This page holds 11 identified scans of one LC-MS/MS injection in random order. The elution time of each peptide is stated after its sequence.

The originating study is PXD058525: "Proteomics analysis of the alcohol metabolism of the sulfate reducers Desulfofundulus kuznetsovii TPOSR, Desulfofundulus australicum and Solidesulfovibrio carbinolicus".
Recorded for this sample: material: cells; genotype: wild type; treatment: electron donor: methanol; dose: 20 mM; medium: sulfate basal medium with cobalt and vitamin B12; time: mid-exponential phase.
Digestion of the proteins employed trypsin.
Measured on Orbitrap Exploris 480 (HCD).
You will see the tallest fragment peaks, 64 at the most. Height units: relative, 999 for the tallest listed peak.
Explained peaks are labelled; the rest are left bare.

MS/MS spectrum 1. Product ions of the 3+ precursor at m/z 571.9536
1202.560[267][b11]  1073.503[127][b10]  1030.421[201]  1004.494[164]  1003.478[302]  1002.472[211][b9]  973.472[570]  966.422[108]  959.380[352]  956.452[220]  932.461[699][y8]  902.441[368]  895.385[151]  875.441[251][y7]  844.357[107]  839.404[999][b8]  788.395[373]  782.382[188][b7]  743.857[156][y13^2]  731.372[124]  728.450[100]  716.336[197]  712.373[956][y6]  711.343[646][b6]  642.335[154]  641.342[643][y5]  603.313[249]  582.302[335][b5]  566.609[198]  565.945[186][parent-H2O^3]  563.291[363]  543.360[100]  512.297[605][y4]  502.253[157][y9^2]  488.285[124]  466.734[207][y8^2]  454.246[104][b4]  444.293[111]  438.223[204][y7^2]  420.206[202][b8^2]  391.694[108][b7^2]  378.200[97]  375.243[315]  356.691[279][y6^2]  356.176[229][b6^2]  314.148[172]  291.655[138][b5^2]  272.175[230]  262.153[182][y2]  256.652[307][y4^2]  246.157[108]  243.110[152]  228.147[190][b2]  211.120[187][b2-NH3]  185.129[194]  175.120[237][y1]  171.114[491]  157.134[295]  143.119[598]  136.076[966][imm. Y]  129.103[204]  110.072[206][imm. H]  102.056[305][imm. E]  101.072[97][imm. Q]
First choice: ARPEQEAGYAEHLSR
Conf.: 0.99
Another precursor seems to contribute: AVANGQDIEAR, charge 2, m/z 572.29; its peaks: b2 171.114, y2 246.157, y4 488.285, y5 603.313, y6 731.372, y7 788.395, y8 902.441, y9 973.472
Eluted at 14.5 min

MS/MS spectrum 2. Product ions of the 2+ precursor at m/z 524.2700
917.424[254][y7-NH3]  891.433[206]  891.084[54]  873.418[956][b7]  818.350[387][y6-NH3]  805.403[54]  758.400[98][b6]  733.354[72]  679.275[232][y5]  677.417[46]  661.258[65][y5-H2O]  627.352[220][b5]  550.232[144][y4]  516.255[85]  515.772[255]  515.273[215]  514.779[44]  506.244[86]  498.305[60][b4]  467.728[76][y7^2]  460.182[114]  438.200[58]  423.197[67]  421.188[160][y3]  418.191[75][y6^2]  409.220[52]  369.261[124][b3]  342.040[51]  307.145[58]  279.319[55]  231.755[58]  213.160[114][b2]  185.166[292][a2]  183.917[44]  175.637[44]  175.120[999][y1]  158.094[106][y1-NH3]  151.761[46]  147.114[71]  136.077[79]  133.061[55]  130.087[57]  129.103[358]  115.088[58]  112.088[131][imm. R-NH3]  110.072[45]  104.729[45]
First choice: IVREEMDR
Conf.: 0.99
Eluted at 9.9 min

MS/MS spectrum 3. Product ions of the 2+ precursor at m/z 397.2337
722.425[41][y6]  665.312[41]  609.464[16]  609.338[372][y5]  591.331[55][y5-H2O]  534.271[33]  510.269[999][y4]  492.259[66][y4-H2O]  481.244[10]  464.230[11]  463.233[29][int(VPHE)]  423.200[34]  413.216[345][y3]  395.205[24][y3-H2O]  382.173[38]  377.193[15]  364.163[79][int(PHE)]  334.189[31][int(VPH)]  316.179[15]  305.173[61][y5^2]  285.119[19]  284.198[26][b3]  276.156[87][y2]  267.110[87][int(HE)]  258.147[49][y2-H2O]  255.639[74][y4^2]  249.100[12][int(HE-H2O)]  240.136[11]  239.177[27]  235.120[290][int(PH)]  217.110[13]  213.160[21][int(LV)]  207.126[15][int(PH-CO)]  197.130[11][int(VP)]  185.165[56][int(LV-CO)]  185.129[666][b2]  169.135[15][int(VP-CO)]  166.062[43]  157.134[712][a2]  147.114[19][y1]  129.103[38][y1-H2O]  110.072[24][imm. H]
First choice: ALVPHEK
Conf.: 0.99
Eluted at 9.4 min

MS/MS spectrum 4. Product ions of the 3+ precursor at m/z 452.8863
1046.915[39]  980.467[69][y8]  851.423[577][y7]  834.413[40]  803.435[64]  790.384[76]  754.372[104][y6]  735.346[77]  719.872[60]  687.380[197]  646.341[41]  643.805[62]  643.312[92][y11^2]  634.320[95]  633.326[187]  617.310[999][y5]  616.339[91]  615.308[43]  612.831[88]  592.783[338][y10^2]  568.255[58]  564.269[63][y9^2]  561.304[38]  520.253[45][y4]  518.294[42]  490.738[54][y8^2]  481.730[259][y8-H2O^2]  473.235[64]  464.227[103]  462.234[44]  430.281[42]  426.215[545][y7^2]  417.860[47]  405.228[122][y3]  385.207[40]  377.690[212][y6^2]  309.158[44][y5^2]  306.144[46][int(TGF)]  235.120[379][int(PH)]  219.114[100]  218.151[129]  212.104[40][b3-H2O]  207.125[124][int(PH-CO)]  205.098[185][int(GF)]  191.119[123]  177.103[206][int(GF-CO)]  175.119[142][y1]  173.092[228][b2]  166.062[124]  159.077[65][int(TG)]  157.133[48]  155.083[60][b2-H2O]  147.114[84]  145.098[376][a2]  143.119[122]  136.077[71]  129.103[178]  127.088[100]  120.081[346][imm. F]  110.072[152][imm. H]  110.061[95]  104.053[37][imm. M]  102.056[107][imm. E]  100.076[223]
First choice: ATGFEPHPDMVR
Conf.: 0.99
Eluted at 19.2 min

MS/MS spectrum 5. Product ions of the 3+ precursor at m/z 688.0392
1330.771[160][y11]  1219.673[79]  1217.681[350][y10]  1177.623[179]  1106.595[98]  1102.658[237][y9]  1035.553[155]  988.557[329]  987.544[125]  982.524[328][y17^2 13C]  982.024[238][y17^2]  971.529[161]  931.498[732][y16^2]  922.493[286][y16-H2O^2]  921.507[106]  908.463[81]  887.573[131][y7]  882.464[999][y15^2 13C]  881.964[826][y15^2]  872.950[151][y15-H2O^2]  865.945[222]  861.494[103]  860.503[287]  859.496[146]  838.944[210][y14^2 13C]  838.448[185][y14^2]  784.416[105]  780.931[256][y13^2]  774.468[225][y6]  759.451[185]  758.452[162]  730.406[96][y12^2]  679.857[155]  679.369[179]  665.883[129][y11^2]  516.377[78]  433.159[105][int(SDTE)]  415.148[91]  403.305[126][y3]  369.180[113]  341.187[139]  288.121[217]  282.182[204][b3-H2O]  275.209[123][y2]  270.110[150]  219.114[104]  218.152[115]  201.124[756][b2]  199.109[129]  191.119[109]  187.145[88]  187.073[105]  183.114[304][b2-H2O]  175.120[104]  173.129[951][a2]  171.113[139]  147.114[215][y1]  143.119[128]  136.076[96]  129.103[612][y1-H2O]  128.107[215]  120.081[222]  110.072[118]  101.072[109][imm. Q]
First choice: VTVSDTEIDSQIEEIKKK
Conf.: 0.99
Eluted at 25.8 min

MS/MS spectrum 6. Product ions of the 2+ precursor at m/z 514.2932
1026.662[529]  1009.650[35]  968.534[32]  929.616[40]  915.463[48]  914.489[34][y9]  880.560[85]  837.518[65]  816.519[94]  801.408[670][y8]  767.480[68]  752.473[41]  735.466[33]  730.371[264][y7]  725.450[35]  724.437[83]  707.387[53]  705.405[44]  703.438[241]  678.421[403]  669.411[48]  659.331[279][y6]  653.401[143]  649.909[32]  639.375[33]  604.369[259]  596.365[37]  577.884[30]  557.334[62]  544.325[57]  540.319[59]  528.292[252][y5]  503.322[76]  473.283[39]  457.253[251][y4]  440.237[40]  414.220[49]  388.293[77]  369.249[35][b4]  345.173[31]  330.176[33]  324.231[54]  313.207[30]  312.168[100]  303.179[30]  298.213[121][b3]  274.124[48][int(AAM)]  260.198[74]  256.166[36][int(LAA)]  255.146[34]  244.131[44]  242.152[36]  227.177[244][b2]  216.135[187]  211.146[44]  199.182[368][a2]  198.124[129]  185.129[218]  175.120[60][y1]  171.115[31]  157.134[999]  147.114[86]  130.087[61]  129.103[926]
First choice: LLAAMAPANR
Conf.: 0.99
Eluted at 19.7 min

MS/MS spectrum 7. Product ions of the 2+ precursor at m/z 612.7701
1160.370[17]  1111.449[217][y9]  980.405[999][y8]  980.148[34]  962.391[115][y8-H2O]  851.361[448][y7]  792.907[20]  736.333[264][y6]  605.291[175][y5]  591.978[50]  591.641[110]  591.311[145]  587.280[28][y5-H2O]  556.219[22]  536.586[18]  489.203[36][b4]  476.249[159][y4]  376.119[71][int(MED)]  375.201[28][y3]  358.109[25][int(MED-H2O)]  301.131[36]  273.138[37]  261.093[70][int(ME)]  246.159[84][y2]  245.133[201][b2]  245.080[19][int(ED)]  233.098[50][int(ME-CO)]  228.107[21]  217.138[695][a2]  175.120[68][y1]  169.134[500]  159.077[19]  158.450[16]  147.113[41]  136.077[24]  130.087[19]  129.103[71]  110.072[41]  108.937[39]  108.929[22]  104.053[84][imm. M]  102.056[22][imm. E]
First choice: LMEDMETEAR
Conf.: 0.99
Eluted at 19.0 min

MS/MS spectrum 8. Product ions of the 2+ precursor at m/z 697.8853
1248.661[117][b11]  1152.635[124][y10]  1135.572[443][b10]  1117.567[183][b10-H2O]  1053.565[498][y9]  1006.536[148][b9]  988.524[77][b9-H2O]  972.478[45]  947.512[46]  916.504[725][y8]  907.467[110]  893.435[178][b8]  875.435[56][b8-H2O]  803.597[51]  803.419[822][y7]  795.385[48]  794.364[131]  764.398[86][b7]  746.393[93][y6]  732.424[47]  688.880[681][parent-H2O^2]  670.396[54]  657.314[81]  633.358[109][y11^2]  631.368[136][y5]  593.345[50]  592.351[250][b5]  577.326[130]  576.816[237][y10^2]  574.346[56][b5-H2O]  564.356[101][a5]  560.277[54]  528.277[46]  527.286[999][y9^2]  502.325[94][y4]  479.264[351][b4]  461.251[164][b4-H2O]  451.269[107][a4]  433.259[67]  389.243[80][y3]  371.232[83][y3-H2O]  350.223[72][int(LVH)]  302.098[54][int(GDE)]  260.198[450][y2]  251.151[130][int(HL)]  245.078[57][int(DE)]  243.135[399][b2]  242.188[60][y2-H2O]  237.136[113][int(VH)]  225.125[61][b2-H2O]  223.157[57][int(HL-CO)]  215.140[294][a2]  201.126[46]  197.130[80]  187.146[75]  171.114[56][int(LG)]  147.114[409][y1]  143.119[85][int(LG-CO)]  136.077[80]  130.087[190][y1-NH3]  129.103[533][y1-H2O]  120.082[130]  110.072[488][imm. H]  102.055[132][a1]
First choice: ELVHLGDELELK
Conf.: 0.99
Eluted at 29.8 min

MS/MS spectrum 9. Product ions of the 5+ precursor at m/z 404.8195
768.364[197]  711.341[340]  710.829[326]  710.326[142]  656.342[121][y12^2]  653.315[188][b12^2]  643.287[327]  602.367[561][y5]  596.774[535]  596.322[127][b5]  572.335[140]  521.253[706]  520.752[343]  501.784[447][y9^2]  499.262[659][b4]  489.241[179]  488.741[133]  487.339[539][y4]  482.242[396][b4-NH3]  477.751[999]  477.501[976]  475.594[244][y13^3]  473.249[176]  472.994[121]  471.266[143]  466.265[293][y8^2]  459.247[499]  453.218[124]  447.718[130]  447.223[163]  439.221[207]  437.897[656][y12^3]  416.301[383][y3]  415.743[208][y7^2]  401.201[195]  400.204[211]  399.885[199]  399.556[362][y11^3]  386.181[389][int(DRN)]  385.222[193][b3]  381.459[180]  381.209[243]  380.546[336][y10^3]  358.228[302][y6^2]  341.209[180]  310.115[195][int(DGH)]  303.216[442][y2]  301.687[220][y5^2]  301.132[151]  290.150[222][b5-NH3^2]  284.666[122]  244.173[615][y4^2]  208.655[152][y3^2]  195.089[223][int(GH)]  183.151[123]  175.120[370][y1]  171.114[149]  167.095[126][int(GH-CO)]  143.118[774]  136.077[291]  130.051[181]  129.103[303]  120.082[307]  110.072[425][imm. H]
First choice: IDRNPLDGHATDLDAIKR
Conf.: 0.99
Eluted at 21.2 min

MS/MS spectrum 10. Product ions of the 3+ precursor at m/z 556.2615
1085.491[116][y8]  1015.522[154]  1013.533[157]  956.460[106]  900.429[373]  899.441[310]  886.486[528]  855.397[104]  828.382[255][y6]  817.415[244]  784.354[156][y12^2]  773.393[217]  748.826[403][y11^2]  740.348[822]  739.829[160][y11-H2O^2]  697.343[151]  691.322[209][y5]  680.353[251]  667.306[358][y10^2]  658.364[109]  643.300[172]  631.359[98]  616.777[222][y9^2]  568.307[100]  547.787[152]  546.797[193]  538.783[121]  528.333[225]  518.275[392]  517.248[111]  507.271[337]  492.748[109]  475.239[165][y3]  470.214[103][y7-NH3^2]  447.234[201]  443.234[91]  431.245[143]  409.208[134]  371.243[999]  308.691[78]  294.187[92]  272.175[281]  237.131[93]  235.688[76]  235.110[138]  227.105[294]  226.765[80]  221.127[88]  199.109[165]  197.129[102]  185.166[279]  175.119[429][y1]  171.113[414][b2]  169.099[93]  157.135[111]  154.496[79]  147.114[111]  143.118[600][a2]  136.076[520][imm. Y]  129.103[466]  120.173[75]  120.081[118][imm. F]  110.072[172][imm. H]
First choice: VAYTFEQHTDYHR
Conf.: 0.99
Eluted at 16.8 min

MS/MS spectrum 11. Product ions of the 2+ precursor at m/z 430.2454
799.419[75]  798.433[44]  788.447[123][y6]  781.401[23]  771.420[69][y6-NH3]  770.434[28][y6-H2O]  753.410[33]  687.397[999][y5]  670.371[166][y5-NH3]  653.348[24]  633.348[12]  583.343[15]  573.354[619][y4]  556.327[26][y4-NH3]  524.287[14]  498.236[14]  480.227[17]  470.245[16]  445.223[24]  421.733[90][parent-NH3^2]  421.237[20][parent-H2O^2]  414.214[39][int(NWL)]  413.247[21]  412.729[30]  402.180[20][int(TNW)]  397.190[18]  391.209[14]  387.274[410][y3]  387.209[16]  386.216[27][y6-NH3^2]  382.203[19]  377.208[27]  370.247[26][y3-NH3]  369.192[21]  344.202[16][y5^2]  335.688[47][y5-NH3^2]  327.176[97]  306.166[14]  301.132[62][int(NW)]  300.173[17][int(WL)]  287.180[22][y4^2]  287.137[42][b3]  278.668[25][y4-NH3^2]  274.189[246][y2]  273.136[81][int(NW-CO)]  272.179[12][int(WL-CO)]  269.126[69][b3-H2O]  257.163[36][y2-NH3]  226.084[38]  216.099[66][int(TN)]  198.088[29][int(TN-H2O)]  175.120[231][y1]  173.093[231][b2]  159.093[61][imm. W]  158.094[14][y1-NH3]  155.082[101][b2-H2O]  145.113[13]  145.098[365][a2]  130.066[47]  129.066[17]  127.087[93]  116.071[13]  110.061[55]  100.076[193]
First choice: ATNWLVR
Conf.: 0.99
Eluted at 25.1 min